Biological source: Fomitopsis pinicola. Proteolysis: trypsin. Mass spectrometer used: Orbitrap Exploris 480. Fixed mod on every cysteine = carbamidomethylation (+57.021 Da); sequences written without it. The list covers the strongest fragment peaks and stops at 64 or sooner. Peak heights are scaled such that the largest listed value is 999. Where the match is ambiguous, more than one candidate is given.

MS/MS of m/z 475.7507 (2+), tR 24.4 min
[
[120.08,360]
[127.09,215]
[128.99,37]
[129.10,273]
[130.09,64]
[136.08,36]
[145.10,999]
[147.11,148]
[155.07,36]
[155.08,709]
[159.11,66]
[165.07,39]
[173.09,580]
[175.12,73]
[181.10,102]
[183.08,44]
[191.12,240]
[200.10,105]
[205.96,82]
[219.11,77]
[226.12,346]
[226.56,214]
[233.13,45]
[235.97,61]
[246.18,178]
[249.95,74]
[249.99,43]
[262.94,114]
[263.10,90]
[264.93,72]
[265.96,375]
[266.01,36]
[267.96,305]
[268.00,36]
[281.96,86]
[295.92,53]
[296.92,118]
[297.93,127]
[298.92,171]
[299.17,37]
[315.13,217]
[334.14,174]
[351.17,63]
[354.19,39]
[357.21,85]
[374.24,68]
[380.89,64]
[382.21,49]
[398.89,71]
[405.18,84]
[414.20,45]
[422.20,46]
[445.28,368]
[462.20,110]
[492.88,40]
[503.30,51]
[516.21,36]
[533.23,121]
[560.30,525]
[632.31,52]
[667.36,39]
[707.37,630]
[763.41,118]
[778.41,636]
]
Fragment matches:
147.11  y1
246.18  y2
374.24  y3
445.28  y4
560.30  y5
707.37  y6
354.19  y6++
778.41  y7
173.09  b2
129.10  y1-H2O
130.09  y1-NH3
357.21  y3-NH3
155.08  b2-H2O
226.12  b3-H2O
145.10  a2
191.12  internal AF-CO
200.10  internal AQ
219.11  internal AF
263.10  internal FD
299.17  internal AQV
315.13  internal DAQ
334.14  internal AFD
405.18  internal AFDA
414.20  internal DAQV
462.20  internal FDAQ
120.08  imm F
Match: ATAFDAQVK
Reliability: almost certain
Lower-ranked matches: none close
Mods: none | Precursor error: -0.1 ppm | Matched intensity: 68% | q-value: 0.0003 | Order not shown by the fragments: A1-T2